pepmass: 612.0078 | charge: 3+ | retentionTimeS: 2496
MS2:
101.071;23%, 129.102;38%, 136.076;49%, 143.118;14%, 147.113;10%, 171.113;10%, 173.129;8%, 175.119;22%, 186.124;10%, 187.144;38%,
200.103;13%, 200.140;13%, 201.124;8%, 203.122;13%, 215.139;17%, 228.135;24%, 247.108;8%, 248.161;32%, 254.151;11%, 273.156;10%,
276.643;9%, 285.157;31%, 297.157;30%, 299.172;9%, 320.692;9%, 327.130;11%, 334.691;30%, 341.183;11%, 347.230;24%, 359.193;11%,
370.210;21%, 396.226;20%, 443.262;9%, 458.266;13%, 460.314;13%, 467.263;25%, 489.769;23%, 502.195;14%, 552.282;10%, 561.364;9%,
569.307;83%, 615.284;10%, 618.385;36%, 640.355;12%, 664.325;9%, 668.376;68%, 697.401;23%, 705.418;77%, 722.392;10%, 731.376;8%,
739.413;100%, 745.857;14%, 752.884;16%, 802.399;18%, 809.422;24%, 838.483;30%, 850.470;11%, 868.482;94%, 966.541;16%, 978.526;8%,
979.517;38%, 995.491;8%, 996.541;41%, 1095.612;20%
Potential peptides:
1) SGKPAQVAVQYSGTLVTK: near certain
Theoretical neutral mass: 1832.9996 Da
Intensity explained: 82%
Bond coverage: 14 of 17
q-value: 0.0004
Protein match: Alpha-2-macroglobulin (LOC113922167, A0A6J2D0A8)
Protein's organism: Zalophus californianus
Measured neutral mass: 1833.002 Da
Stretches of unproven order: S1-K3, A5-Q6
Ions assigned: 101.071 (Q immonium); 129.102 (y1-H2O); 136.076 (Y immonium); 143.118 (int(VA-CO)); 147.113 (y1); 171.113 (int(VA)); 173.129 (int(VT-CO)); 186.124 (int(GK)); 187.144 (int(TL-CO)); 200.103 (int(AQ)); 200.140 (int(QV-CO)); 201.124 (int(VT)); 215.139 (int(TL)); 228.135 (int(QV)); 248.161 (y2); 273.156 (b3); 276.643 (b6-NH3^2+); 285.157 (b6^2+); 297.157 (int(PAQ)); 299.172 (int(AQV)); 334.691 (b7^2+); 347.230 (y3); 359.193 (int(SGTL)); 370.210 (b4); 396.226 (int(PAQV)); 460.314 (y4); 467.263 (int(PAQVA)); 489.769 (y9-H2O^2+); 552.282 (b6-NH3); 561.364 (y5); 569.307 (b6); 618.385 (y6); 668.376 (b7); 705.418 (y7); 722.392 (b8-NH3); 739.413 (b8); 838.483 (b9); 850.470 (y8-H2O); 868.482 (y8); 966.541 (b10); 978.526 (y9-H2O); 979.517 (y9-NH3); 996.541 (y9); 1095.612 (y10)

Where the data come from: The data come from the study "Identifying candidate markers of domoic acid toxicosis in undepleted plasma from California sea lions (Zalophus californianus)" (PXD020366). The sample comes from Zalophus californianus. The sample: material: plasma, undepleted. Cleavage enzyme: trypsin. Note that the instrument was Orbitrap Fusion Lumos.